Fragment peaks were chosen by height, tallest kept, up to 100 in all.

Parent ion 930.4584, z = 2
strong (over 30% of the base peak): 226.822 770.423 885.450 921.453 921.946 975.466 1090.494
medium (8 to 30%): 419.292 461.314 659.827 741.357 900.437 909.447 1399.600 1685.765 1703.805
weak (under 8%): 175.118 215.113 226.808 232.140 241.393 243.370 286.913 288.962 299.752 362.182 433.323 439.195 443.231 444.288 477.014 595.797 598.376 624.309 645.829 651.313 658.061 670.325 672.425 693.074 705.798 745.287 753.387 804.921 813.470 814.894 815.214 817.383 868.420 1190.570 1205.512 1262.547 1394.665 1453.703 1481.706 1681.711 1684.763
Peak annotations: y1 = 175.118; y2-NH3 = 215.113; y2 = 232.140; y3-NH3 = 362.182; a1 = 433.323; internal FGAY = 439.195; b1 = 461.314; b8 2+ = 595.797; b2 = 598.376; b9 2+ = 624.309; b10-NH3 2+ = 651.313; b10 2+ = 659.827; y6 = 670.325; b11 2+ = 741.357; b4-NH3 = 753.387; b4 = 770.423; b12 2+ = 814.894; b5-NH3 = 868.420; b5 = 885.450; precursor-H2O 2+ = 921.453; precursor-NH3 2+ = 921.946; y9 = 975.466; y10 = 1090.494; y11 = 1205.512; y12 = 1262.547; y13 = 1399.600; a11 = 1453.703; b11 = 1481.706
Rank 1: [TMTpro]-RHGDDSAFGAYFGR, 0.99
Formula: C76[13C]7H119N23[15N]2O24; Calculated monoisotopic mass: 1858.9035 Da; Cleavages seen: 11 of 13; Source protein: Major outer membrane protein (Bd0427, Q6MQN4); Protein positions: 75-88; Taxon: Bdellovibrio bacteriovorus; Residues the ladder does not order: S6-F8

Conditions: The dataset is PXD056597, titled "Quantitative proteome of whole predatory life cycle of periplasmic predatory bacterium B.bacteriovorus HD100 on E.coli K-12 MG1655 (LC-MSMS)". Species of origin: Bdellovibrio bacteriovorus HD100. Sample details: strain: HD100 and K-12 MG1655; material: cell pellet; genotype: wild type; medium: Ca/HEPES buffer. Enzyme: trypsin. Measured on Orbitrap Fusion Lumos.